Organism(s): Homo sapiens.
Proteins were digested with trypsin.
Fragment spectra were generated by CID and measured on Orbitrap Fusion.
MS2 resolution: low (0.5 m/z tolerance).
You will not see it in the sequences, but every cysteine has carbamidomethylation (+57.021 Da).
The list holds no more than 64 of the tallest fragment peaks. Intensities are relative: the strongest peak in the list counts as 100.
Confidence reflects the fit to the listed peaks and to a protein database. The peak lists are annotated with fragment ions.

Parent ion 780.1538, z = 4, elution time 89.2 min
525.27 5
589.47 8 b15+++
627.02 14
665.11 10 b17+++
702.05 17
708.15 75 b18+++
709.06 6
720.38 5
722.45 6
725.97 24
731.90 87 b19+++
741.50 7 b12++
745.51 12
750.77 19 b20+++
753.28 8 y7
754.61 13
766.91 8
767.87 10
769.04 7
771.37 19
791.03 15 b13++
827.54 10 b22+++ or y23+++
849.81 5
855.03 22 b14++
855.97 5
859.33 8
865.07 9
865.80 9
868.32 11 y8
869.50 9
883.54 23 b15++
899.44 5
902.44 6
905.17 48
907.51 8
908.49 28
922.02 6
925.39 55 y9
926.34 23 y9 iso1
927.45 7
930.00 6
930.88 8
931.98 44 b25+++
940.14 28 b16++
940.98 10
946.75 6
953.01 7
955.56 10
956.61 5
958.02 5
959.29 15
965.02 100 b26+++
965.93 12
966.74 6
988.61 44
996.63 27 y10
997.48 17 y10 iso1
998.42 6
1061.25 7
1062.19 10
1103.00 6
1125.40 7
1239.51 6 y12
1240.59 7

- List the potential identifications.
  1) EK(+8)FEPTVFR(+10)DTLVQGLNEAGDDLEAVAK(+8), very high, 99%

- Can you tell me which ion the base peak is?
  The peak at m/z 965.02 is the ion b26+++, which here means the first 26 residues (EKFEPTVFRDTLVQGLNEAGDDLEAV), charge 3+.